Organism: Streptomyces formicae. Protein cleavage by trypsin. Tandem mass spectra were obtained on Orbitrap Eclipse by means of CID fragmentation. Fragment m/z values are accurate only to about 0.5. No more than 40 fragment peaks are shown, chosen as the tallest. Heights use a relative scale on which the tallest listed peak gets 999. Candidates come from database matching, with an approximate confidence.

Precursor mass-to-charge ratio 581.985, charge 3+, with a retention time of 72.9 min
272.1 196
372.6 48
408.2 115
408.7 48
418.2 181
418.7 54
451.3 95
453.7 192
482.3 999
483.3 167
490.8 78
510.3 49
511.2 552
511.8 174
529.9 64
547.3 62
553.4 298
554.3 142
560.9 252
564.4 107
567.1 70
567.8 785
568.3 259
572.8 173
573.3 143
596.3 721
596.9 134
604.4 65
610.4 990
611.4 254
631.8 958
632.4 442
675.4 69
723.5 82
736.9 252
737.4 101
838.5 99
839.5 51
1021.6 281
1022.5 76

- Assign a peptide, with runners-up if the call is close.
  [TMTpro]-ALDAC[Carbamidomethyl]ADLGAPLPR, probability 99%

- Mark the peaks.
  272.1: y2
418.2: b5 2+
482.3: y4
483.3: y4 13C
511.2: b7 2+
553.4: y5
554.3: y5 13C
567.8: b8 2+
596.3: b9 2+
604.4: b3
610.4: y6
611.4: y6 13C
631.8: b10 2+
675.4: b4
723.5: y7
736.9: b12 2+
838.5: y8
839.5: y8 13C
1021.6: b7
1022.5: b7 13C

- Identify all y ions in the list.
  y2, y4, y5, y6, y7 and y8.

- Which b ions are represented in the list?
  b3, b4, b5, b7, b8, b9, b10 and b12.

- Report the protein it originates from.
  Mini-circle protein (KY5_7987c, A0A291QNF6), residues 124 to 137.